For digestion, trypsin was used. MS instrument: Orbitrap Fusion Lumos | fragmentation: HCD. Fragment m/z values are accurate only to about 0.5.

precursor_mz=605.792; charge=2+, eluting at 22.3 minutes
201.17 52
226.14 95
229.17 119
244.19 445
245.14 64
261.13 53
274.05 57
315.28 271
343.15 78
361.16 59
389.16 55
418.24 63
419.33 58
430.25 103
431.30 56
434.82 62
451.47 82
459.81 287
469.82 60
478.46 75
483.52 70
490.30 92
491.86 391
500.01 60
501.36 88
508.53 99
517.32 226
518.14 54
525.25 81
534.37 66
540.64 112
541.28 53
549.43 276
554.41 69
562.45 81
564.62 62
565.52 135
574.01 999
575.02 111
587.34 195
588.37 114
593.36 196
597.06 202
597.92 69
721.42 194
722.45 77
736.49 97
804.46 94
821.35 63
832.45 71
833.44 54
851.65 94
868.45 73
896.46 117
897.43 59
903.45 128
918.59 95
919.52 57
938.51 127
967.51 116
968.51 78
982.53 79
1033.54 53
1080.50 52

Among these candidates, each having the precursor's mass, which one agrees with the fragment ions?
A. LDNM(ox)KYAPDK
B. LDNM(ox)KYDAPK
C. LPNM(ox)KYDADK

Answer: B

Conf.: 0.99
Annotation: 244.19: y2, 315.28: y3, 430.25: y4, 593.36: y5, 721.42: y6, 434.82: y7^2+, 982.53: y8, 491.86: y8^2+, 549.43: y9^2+, 229.17: b2, 343.15: b3, 490.30: b4, 896.46: b7, 967.51: b8, 226.14: y2-18, 1080.50: y9-17, 201.17: a2, 597.06: precursor-18^2+, 722.45: y6 isotope, 897.43: b7 isotope, 968.51: b8 isotope